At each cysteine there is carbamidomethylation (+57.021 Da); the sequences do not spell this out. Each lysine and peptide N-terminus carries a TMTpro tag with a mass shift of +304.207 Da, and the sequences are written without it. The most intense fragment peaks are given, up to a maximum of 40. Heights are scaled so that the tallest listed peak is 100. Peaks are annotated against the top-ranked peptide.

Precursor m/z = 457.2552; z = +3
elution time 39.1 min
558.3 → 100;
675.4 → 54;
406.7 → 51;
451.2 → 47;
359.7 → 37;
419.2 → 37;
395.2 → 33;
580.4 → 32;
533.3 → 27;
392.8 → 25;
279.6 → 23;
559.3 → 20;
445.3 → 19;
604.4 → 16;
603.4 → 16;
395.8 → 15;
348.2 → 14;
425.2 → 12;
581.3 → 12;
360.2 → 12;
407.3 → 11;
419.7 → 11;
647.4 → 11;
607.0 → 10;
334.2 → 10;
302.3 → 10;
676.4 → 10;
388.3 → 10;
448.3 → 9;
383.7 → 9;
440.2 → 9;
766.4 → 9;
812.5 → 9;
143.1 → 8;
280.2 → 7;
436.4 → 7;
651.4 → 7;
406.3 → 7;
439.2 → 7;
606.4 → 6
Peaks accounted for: y(5) at 558.3, y(5)++ at 279.6, y(6)++ at 348.2, y(7) at 766.4, y(7)++ at 383.7, y(8)++ at 419.2, b(2) at 533.3, b(3) at 604.4, b(4) at 675.4, b(5) at 812.5, b(5)++ at 406.7, a(4) at 647.4, precursor-H2O+++ at 451.2, y(5) M+1 at 559.3, b(4) M+1 at 676.4
Ranking:
  LDAAHPQTGR (80%)
Precursor neutral mass: 1368.744 Da

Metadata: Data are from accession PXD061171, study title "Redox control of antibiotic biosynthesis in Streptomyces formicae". The biological material was derived from Streptomyces formicae. Experimental condition: material: whole-cell biomass; medium: SFM agar; time: 5 days growth. Peptides were generated by digestion with trypsin. The fragmentation method was CID, and the measurements were made on Orbitrap Eclipse. Expect fragment mass errors of up to 0.5 m/z.